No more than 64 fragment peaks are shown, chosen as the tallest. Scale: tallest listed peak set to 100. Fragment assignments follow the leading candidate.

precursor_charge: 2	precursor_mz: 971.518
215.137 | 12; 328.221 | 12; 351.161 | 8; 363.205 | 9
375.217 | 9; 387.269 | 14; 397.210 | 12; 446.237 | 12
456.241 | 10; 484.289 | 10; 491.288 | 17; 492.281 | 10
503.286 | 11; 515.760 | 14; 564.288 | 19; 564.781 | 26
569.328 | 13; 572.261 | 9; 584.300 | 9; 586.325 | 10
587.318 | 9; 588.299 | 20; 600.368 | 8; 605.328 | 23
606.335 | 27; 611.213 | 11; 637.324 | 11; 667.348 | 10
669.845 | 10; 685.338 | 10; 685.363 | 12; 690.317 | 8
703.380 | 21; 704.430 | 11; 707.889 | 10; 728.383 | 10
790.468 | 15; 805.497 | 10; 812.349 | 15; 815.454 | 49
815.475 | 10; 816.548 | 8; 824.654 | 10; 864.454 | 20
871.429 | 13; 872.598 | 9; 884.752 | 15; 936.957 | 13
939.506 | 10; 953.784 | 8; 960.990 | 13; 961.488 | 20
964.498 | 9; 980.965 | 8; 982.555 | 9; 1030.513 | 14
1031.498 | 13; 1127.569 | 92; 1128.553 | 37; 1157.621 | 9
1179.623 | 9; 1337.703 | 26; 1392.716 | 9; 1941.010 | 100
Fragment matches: y3 +VIR (387.269), y9 (1030.513), y9++ (515.760), y10 +P (1127.569), y10++ (564.288), y12 +PL (1337.703), y15++ +LYN (864.454), b2 +TL (215.137), b3 +L (328.221), b4 +Y (491.288), b5 +N (605.328), b7 +PL (815.475), y4-H2O (484.289), b5-H2O (587.318), b5-NH3 (588.299), b6-NH3 (685.363)
Possible identities:
1. TLLYNPLPPTNESDVIR [0.90]
Formula: C87H140N22O28; Monoisotopic mass: 1941.0207 Da; Bonds covered: 7 of 16; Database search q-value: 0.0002; Protein: U3 small nucleolar RNA-associated protein 4 homolog (UTP4, A0AAA9RV48); Protein positions: 608-624; Species: Bos taurus; Measured neutral mass: 1941.021 Da

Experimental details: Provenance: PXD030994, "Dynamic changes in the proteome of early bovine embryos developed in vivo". Biological source: Bos taurus. Protein digestion was performed with trypsin. The mass spectrometer was timsTOF Pro.